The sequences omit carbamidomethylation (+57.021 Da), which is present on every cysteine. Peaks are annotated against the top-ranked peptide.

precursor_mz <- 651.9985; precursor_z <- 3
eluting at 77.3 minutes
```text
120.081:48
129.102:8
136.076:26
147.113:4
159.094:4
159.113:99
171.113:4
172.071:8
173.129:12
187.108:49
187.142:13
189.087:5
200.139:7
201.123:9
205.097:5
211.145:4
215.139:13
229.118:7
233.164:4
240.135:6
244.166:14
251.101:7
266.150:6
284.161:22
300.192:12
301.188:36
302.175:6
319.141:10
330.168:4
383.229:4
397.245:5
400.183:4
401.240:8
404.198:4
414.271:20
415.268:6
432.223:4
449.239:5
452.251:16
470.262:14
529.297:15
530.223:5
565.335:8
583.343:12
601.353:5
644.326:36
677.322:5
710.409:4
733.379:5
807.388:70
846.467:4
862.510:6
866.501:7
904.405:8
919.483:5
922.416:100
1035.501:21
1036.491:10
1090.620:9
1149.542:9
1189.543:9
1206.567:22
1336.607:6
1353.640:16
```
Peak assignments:
y1 +K: 147.113
y2 +P: 244.166
y3 +G: 301.188
y4 +I: 414.271
y5 +D: 529.297
y6 +D: 644.326
y7 +Y: 807.388
y7++: 404.198
y8 +D: 922.416
y9 +L: 1035.501
y10 +N: 1149.542
y11 +G: 1206.567
y12 +F: 1353.640
y12++: 677.322
b2 +SV: 187.108
b3 +I: 300.192
b4 +T: 401.240
b6 +SI: 601.353
b9 +FGN: 919.483
y1-H2O: 129.102
y3-NH3: 284.161
y4-NH3: 397.245
y8-H2O: 904.405
y11-NH3: 1189.543
y12-NH3: 1336.607
b4-H2O: 383.229
b5-H2O: 470.262
b6-H2O: 583.343
a2: 159.113
IG internal: 171.113
GN internal: 172.071
SI-CO internal: 173.129
IT-CO internal: 187.142
TS internal: 189.087
SI internal: 201.123
FG internal: 205.097
IT internal: 215.139
LD internal: 229.118
FGN internal: 319.141
GNLD internal: 400.183
IFGN internal: 432.223
TSIF internal: 449.239
immonium F: 120.081
immonium Y: 136.076
Hits:
1) SVITSIFGNLDYDDIGPK: 99%
Mods: none | Chemical formula: C88H136N20O30 | Calculated monoisotopic mass: 1952.9731 Da | Mass error: +0.3 ppm | Intensity explained: 87% | Source protein: Beta-type globin (SMAX5B_020227, A0A2U9CN82) | Residues whose order the peaks leave open: S1-V2, S5-I6

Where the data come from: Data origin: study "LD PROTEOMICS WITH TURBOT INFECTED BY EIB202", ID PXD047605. Sampled organism(s): Scophthalmus maximus. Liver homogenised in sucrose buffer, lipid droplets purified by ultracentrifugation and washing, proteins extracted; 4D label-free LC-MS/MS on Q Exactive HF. Sample details: material: liver lipid droplets; time: 48 hours post-injection; treatment: PBS injection (control). Proteolysis was carried out with trypsin. Instrument = Q Exactive HF; fragmentation = HCD.